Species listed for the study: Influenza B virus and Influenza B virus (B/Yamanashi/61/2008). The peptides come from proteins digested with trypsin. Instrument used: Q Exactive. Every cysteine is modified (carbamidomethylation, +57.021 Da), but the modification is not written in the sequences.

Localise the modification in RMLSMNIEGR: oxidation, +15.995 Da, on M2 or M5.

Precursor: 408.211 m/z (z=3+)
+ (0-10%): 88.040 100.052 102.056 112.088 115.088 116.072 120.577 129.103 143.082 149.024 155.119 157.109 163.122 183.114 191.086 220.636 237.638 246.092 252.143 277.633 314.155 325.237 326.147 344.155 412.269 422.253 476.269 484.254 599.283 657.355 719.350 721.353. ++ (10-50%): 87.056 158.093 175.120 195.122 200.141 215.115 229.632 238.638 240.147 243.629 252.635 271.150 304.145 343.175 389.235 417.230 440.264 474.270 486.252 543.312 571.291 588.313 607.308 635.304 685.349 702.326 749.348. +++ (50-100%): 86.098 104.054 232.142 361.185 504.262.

ion(s): b4²⁺ at 252.635, b2 at 304.145 and b4 at 504.262 | fits: M2 | does not fit: M5. With the modification at M2, the peptide reads RM[Oxidation]LSMNIEGR.

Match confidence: secure
Fragment ions: 175.120 y1; 232.142 y2; 361.185 y3; 474.270 y4; 237.638 y4²⁺; 588.313 y5; 719.350 y6; 304.145 b2; 417.230 b3; 504.262 b4; 252.635 b4²⁺; 635.304 b5; 749.348 b6; 157.109 y1-H2O; 158.093 y1-NH3; 215.115 y2-NH3; 343.175 y3-H2O; 344.155 y3-NH3; 571.291 y5-NH3; 702.326 y6-NH3; 240.147 b2-CH4SO; 440.264 b4-CH4SO; 486.252 b4-H2O; 243.629 b4-H2O²⁺; 685.349 b6-CH4SO; 389.235 a3; 476.269 a4; 607.308 a5; 721.353 a6; 246.092 int(MN); 86.098 immonium L/I; 87.056 immonium N; 102.056 immonium E; 104.054 immonium M; 112.088 immonium R-NH3